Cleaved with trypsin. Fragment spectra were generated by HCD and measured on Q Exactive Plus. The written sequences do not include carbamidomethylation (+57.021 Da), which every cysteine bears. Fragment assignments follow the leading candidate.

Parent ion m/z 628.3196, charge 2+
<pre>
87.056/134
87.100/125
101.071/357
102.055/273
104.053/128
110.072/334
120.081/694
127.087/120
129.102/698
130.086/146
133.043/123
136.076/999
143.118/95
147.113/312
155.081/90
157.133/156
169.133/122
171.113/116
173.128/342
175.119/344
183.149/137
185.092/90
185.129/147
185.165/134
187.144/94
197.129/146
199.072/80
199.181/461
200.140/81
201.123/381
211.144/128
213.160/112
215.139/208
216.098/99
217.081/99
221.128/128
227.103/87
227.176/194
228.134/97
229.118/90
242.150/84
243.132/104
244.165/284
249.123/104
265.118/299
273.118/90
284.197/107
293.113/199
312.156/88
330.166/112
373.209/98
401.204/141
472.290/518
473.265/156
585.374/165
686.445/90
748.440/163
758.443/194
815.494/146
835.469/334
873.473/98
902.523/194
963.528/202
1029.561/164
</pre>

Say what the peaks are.
- 101.071: imm. Q
- 102.055: imm. E
- 136.076: imm. Y
- 175.119: y1+
- 265.118: a2+
- 293.113: b2+
- 472.290: y4+
- 473.265: y8-H2O++
- 585.374: y5+
- 748.440: y6+
- 835.469: y7+
- 963.528: y8+

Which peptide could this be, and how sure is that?
1. YEQSYIPSLR, 99%